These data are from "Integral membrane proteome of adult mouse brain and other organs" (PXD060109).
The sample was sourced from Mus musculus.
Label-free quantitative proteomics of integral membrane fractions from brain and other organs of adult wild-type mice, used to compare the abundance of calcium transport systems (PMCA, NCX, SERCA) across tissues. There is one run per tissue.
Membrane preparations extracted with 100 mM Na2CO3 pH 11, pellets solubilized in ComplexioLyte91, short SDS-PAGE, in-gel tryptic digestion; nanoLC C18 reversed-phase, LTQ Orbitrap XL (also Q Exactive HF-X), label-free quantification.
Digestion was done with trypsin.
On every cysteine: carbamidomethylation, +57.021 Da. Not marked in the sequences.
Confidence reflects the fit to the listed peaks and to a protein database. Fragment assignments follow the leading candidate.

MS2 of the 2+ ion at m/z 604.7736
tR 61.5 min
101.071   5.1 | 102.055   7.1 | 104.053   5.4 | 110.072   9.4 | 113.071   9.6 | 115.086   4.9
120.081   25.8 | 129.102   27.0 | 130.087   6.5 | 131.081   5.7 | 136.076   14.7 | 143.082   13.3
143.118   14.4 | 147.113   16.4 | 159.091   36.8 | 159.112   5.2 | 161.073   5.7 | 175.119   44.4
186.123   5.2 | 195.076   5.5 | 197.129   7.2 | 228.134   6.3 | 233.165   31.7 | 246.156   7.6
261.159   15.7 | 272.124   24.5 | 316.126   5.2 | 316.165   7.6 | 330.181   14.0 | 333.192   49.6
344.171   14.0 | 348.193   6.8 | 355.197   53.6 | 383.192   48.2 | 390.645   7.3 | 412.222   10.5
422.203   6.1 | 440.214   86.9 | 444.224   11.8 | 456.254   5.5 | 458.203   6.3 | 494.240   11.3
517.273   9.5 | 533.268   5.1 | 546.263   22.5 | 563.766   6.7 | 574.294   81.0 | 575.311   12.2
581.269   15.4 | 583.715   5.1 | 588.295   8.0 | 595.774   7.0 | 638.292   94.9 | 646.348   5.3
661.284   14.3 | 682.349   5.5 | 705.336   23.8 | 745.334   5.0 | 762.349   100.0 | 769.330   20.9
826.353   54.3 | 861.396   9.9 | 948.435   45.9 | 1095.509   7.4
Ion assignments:
mz,ion
175.119,y1
246.156,y2
494.240,y4
581.269,y5
638.292,y6
769.330,y7
826.353,y8
383.192,b4
440.214,b5
517.273,y5-CH4SO
574.294,y6-CH4SO
705.336,y7-CH4SO
195.076,b2-H2O
422.203,b5-H2O
355.197,a4
412.222,a5
595.774,p-H2O++
228.134,internal GLG
101.071,imm. Q
104.053,imm. M
Putative peptide: (-17.03)-QTGLGMGSTM(+15.99)AR - 99%
Molecular formula: C47H81N15O18S2 | Share of listed intensity explained: 47% | Protein's organism: Mus musculus | Neutral mass: 1207.533 Da | Order not shown by the fragments: Q1-L4, T9-M10